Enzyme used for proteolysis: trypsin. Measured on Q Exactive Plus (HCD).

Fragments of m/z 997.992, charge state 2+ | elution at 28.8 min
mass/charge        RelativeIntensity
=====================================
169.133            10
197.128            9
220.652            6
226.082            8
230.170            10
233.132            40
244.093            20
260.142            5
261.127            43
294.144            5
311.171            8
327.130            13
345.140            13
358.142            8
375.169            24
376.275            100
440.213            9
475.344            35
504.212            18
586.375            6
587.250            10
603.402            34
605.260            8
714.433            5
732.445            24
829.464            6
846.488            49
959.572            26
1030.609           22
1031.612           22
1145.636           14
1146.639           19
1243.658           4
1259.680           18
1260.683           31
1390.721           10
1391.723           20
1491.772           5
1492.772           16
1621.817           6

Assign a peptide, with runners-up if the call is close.
M[Oxidation]LNETMNDALNEQVK[TMT6plex] (confidence 99%)

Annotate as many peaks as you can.
376.275 = y1+, 846.488 = y5+, 261.127 = b2+, 233.132 = a2+, 475.344 = y2+, 603.402 = y3+, 959.572 = y6+, 375.169 = b3+, 732.445 = y4+, 1031.612 = y7+ M+1, 1030.609 = y7+, 244.093 = NE internal, 1146.639 = y8+ M+1, 1259.680 = y9+, 504.212 = b4+, 1145.636 = y8+, 327.130 = NET-H2O internal, 345.140 = NET internal, 230.170 = cleaved tag, 587.250 = b5-H2O+, 1390.721 = y10+, 440.213 = b4-CH4SO+, 197.128 = b2-CH4SO+, 358.142 = b3-NH3+, 226.082 = NE-H2O internal, 605.260 = b5+, 311.171 = b3-CH4SO+, 829.464 = y5-NH3+, 586.375 = y3-NH3+, 1491.772 = y11+, 714.433 = y4-H2O+

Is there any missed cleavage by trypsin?
No site was missed.

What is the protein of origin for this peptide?
Ferritin (DQK91_21465, A0A6P1ZDQ8), residues 1 to 15.